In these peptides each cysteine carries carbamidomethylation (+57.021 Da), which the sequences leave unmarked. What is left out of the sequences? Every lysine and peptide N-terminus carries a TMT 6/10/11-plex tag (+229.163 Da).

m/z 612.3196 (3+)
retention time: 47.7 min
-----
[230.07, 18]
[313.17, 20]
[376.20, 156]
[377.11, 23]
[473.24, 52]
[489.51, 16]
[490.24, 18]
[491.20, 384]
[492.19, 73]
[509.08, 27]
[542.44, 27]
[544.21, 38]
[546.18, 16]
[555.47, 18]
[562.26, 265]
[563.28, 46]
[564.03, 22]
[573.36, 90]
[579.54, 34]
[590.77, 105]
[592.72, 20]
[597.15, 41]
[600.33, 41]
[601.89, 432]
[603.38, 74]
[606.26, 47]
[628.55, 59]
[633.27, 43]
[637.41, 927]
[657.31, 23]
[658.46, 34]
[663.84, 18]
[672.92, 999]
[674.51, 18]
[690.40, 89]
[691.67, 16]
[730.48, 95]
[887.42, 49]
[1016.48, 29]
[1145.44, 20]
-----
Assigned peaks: y1 at 376.20; y1 isotope at 377.11; y2-H2O at 473.24; y2 at 491.20; y2 isotope at 492.19; y3-H2O at 544.21; y3 at 562.26; y3 isotope at 563.28; b8++ at 573.36; b9-H2O++ at 592.72; b9++ at 601.89; parent-H2O+++ at 606.26; y4 at 633.27; b10++ at 637.41; b4 at 657.31; b11++ at 672.92; y5 at 690.40; b12++ or y12-H2O++ at 730.48; b6 at 887.42; b7 at 1016.48; b8 at 1145.44
Top hit: QALDTEEEGAADK, 99%
Molecular formula: C71[13C]8H129N17[15N]2O30
Intensity explained: 86%
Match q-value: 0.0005
Source protein: Reticulophagy regulator 2 (Retreg2, Q6NS82)
Protein positions: 376-388
Species: Mus musculus
Precursor neutral mass: 1833.937 Da
Residues whose order the peaks leave open: Q1-D4, T5-E6

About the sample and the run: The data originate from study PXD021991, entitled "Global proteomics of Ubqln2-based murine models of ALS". The study covers Homo sapiens and Mus musculus. Conditions of this sample: material: hippocampus; tmt channels: Ubqln2 knockout and wild type littermates mixed; method: TMT10-plex SPS-MS3, Orbitrap Fusion; fraction: 4. The digestion used trypsin. Fragmented by CID. Fragment tolerance: 0.5 m/z.